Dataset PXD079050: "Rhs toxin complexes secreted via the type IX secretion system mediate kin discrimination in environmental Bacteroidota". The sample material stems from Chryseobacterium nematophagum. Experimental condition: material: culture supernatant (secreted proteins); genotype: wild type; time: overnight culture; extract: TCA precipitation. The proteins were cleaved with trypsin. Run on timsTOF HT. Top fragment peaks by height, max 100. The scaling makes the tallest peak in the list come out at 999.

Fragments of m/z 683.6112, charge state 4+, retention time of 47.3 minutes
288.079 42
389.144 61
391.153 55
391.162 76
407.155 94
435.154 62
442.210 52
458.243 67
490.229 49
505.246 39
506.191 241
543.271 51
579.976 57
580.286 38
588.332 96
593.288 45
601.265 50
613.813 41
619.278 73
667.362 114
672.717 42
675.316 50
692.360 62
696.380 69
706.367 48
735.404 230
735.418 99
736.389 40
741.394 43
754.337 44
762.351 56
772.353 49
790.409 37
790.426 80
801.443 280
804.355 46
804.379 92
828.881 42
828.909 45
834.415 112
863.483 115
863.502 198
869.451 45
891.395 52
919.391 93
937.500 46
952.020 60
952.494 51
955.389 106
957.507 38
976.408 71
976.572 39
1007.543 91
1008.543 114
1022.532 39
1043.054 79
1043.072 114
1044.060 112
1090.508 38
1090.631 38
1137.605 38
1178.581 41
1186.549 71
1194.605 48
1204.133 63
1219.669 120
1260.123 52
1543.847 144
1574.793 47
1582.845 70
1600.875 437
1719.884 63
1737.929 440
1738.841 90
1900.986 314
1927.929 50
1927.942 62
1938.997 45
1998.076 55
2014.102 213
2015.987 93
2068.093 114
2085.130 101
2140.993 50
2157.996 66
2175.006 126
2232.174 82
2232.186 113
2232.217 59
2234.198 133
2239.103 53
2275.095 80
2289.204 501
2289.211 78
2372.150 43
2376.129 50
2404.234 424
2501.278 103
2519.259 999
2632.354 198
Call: VIDN[Deamidated]GFAIYHGPINQ[Deamidated]NLKFENVVK (medium) or VIDNGFAIYHGPINQ[Deamidated]NLKFENVVK with an M+1 precursor (very low) or VIDN[Deamidated]GFAIYHGPINQN[Deamidated]LKFENVVK (very low)
Protein match: 1-phosphatidylinositol phosphodiesterase (D1632_04085, A0A3M7LGE2)
Protein positions: 110-133
Taxon: Chryseobacterium nematophagum
Ion assignments (top candidate): 391.162 -> int. FEN, 435.154 -> int. DN[Deamidated]GF, 490.229 -> int. FENV, 579.976 -> y15+++, 588.332 -> y5+, 667.362 -> y11++, 735.404 -> y6+, 863.502 -> y7+, 869.451 -> y15++, 976.572 -> y8+, 1007.543 -> y17++, 1043.054 -> y18++, 1090.631 -> y9+, 1219.669 -> y10+, 1260.123 -> y22++, 1543.847 -> y13+, 1582.845 -> y14-H2O+, 1600.875 -> y14+, 1719.884 -> y15-H2O+, 1737.929 -> y15+, 1738.841 -> b16-NH3+, 1900.986 -> y16+, 2014.102 -> y17+, 2068.093 -> y18-NH3+, 2085.130 -> y18+, 2232.186 -> y19+, 2289.204 -> y20+, 2404.234 -> y21+, 2501.278 -> y22-H2O+, 2519.259 -> y22+, 2632.354 -> y23+